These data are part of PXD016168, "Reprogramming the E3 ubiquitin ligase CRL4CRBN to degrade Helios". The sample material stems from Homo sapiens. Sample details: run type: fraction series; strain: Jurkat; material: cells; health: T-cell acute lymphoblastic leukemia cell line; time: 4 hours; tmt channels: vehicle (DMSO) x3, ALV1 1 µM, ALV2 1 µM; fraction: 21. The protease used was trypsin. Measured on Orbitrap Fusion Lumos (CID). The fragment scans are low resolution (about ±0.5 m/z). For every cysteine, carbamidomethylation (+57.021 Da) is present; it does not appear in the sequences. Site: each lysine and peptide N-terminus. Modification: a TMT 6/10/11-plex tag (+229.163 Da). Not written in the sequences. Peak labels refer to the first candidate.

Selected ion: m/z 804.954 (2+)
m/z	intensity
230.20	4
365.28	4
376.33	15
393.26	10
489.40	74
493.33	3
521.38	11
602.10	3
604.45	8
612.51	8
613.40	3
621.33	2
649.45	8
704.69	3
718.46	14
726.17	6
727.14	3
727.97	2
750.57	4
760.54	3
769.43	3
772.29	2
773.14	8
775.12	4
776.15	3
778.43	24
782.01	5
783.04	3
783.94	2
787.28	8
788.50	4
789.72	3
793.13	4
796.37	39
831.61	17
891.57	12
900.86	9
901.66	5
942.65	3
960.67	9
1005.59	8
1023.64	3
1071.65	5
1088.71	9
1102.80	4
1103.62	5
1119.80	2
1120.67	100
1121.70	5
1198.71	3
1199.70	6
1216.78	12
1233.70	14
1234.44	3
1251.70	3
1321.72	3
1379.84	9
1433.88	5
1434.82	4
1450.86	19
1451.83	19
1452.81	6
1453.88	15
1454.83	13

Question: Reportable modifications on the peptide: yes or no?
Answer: No, none to report.

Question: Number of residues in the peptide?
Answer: The peptide is 9 residues long.

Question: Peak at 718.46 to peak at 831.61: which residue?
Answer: The step is 113.15; leucine or isoleucine (L/I) has residue mass 113.08 and matches it.

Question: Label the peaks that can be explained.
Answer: [(376.33, "y1 +K"), (489.40, "y2 +L"), (604.45, "y3 +D"), (718.46, "y4 +N"), (831.61, "y5 +L"), (960.67, "y6 +E"), (1088.71, "y7 +Q"), (1216.78, "y8 +Q"), (393.26, "b1 +Y"), (521.38, "b2 +Q"), (649.45, "b3 +Q"), (778.43, "b4 +E"), (891.57, "b5 +L"), (1005.59, "b6 +N"), (1120.67, "b7 +D"), (1233.70, "b8 +L"), (942.65, "y6-H2O"), (1071.65, "y7-NH3"), (1198.71, "y8-H2O"), (1199.70, "y8-NH3"), (760.54, "b4-H2O"), (1103.62, "b7-NH3"), (365.28, "a1"), (493.33, "a2"), (621.33, "a3"), (750.57, "a4"), (796.37, "precursor-H2O++"), (1121.70, "b7 M+1")]

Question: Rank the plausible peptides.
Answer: YQQELNDLK
Match probability: 99%
Also possible: nothing close

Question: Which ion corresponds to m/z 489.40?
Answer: The peak at m/z 489.40 is y2: the last 2 residues (LK), charge 1+.

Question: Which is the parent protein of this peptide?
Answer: Ankyrin repeat domain-containing protein 20B (ANKRD20A8P, Q5CZ79), residues 574 to 582; number of other genes with the same peptide: 3.

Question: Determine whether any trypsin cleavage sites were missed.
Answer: Missed sites: 0.